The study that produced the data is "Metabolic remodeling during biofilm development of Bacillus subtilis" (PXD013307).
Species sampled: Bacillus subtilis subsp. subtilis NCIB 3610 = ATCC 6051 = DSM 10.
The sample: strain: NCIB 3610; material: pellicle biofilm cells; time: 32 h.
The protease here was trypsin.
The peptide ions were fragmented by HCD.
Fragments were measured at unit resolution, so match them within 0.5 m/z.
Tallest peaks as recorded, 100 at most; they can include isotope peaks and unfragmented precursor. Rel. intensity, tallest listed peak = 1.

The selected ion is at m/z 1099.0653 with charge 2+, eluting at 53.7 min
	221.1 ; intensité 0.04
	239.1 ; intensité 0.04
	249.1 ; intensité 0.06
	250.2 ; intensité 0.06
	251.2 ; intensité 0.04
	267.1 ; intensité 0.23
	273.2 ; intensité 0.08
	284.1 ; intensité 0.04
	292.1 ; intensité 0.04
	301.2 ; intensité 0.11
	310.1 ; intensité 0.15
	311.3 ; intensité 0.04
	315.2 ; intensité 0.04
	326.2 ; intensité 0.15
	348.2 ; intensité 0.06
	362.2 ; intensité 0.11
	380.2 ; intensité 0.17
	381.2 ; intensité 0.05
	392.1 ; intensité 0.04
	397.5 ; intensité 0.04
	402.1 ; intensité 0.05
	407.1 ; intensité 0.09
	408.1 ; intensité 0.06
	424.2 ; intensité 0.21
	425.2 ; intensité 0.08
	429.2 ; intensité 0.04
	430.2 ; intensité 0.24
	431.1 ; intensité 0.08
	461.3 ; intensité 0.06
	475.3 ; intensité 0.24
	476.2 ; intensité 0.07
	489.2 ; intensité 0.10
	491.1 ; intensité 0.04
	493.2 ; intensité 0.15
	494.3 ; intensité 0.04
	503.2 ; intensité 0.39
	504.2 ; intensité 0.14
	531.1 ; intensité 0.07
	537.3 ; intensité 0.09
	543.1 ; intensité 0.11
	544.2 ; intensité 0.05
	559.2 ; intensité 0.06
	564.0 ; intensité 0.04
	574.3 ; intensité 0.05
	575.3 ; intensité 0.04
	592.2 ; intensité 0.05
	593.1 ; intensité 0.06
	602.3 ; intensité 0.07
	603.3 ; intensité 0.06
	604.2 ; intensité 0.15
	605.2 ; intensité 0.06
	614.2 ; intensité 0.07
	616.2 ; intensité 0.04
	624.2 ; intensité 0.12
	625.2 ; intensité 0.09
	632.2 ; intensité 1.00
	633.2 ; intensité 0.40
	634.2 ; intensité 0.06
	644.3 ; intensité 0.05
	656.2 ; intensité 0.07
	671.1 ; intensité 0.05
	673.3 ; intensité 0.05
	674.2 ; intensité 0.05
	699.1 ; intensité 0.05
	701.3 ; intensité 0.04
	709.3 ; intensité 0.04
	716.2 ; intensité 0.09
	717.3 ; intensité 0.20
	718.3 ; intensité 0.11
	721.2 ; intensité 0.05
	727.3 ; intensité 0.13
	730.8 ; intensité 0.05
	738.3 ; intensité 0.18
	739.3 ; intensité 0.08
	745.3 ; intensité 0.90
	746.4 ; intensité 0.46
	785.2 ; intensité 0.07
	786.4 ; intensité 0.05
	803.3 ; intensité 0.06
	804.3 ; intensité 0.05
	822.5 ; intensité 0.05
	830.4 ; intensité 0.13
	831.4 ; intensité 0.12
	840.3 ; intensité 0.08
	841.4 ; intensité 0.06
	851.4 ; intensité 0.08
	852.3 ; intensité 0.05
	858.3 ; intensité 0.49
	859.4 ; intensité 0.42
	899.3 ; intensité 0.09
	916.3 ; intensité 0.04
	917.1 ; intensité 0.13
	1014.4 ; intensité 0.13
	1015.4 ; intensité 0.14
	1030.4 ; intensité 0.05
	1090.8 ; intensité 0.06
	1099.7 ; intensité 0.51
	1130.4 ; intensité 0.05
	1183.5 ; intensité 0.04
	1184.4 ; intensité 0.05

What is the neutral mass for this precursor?
Applying (m/z − 1.00728) × 2 yields 2196.116 Da.

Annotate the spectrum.
310.1 = y2 +YK, 424.2 = y3 +N, 537.3 = y4 +L, 624.2 = y5 +S, 738.3 = y6 +N, 851.4 = y7 +L, 1014.4 = y8 +Y, 503.2 = b4, 632.2 = b5 +E, 745.3 = b6 +I, 858.3 = b7 +I, 1183.5 = b10 +PID, 292.1 = y2-H2O, 407.1 = y3-NH3, 348.2 = b3-H2O, 614.2 = b5-H2O, 727.3 = b6-H2O, 840.3 = b7-H2O, 475.3 = a4, 604.2 = a5, 717.3 = a6, 830.4 = a7, 425.2 = y3+i, 504.2 = b4+i, 633.2 = b5+i, 739.3 = y6+i, 746.4 = b6+i, 852.3 = y7+i

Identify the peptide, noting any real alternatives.
TTYHEIIPIDYLNSLNYK
Certainty: 99%

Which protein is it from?
Uncharacterized N-acetyltransferase YuaI (yuaI, O32075), residues 25 to 42.

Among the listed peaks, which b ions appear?
b4, b5, b6, b7 and b10.

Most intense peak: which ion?
m/z 632.2, ion b5, the first 5 residues (TTYHE), charge 1+.

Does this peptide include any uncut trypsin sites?
No.